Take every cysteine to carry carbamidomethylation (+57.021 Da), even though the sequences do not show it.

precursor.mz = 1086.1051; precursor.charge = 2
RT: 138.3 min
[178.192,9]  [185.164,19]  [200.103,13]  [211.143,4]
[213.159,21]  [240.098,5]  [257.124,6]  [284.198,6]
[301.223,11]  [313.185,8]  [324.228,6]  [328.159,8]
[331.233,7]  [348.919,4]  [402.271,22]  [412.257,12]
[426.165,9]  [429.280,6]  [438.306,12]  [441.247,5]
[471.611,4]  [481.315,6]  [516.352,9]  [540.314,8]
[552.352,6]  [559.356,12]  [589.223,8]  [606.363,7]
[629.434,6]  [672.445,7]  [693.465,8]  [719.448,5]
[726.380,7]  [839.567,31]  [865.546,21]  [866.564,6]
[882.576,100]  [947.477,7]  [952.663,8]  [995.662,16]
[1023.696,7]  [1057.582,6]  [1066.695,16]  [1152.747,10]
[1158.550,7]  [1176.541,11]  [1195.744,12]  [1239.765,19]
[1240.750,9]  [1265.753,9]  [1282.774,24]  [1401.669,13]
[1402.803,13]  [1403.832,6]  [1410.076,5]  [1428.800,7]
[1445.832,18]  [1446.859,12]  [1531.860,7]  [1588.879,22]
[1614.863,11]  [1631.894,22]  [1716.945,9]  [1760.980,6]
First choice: VLAQQGEYSEAIPILR[+0.9840]AALK
ID confidence: fairly confident
Runners-up: -
Theoretical neutral mass: 2170.1998 Da; Mass error: -1.9 ppm; Explained intensity: 61%; Protein match: Peptidyl-prolyl cis-trans isomerase FKBP8 (FKBP8, Q14318); Measured neutral mass: 2170.196 Da
Assigned peaks: 331.233 is y3, 402.271 is y4, 559.356 is y5, 672.445 is y6, 882.576 is y8, 995.662 is y9, 1066.695 is y10, 1195.744 is y11, 1282.774 is y12, 1445.832 is y13, 1631.894 is y15, 213.159 is b2, 284.198 is b3, 412.257 is b4, 540.314 is b5, 726.380 is b7, 1176.541 is b11, 865.546 is y8-NH3, 1265.753 is y12-NH3, 1428.800 is y13-NH3, 1614.863 is y15-NH3, 1158.550 is b11-H2O, 185.164 is a2, 200.103 is internal-AQ, 211.143 is internal-IP, 257.124 is internal-QQ, 313.185 is internal-LAQ, 324.228 is internal-IPI, 328.159 is internal-AQQ, 441.247 is internal-LAQQ, 481.315 is internal-PILR[+0.9840], 552.352 is internal-PILR[+0.9840]A

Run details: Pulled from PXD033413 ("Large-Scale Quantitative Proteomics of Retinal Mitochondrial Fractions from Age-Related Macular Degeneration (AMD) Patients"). The specimen is from Homo sapiens. Conditions of this sample: material: retinal pigment epithelium, organelle-enriched fraction; clinical group: early AMD (Minnesota Grading System stage 2). Enzyme: trypsin. What were the spectra measured on? Orbitrap Fusion Lumos.